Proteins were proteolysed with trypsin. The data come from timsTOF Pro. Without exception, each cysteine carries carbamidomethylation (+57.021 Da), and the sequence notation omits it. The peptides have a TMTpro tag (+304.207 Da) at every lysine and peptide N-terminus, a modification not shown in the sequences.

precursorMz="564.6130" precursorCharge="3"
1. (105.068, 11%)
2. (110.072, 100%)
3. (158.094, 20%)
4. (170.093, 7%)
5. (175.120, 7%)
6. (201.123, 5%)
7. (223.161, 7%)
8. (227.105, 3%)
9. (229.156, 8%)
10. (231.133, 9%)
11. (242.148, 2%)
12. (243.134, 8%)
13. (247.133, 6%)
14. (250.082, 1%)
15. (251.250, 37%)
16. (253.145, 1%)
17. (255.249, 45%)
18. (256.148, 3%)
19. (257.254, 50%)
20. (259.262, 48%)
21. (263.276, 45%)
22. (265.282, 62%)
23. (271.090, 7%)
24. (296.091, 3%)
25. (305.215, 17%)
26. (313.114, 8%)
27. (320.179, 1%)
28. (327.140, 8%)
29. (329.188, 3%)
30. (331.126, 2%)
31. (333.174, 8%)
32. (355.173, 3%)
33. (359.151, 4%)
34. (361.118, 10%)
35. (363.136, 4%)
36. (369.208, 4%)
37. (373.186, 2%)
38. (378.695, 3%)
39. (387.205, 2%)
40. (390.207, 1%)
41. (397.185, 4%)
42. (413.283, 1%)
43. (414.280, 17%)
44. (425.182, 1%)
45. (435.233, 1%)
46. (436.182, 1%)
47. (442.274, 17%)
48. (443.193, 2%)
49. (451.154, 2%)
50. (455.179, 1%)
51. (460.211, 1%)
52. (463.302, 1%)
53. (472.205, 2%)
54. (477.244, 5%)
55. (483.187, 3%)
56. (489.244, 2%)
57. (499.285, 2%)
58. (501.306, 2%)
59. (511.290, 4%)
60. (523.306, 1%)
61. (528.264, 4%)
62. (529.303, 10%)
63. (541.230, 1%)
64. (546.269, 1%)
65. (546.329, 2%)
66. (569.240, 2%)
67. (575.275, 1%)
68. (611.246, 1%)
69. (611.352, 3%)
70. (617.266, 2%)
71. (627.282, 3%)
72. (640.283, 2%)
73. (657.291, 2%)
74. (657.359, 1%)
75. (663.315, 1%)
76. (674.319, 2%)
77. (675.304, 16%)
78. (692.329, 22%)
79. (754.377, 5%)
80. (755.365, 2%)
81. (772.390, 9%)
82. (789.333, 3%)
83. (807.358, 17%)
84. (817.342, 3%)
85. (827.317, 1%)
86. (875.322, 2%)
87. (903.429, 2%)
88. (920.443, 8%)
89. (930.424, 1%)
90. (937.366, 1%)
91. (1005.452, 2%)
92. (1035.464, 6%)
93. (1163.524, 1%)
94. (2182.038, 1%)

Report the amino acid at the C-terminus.
The residue is arginine (R).

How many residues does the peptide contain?
Number of residues: 12.

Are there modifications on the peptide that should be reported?
No modification to report.

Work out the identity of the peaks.
110.072  immonium H
158.094  y1-NH3+
175.120  y1+
256.148  b2-H2O++
305.215  tag ion
313.114  int SQD-H2O
320.179  b3-H2O++
329.188  b3++
331.126  int SQD
373.186  y3-NH3+
390.207  y3+
414.280  a1+
442.274  b1+
460.211  y4-NH3+
472.205  int QDLD
477.244  y4+
501.306  a2+
511.290  b2-H2O+
529.303  b2+
546.269  y5-H2O+
617.266  y11-NH3++
657.359  b3+
674.319  y6-H2O+
675.304  y6-NH3+
692.329  y6+
754.377  b4-H2O+
755.365  b4-NH3+
772.390  b4+
789.333  y7-H2O+
807.358  y7+
903.429  y8-NH3+
920.443  y8+
1035.464  y9+
1163.524  y10+

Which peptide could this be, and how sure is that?
1) HSQDLDQSSQSR: 99%

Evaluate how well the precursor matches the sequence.
With a calculated m/z of 564.6138, the error comes to -1.4 ppm.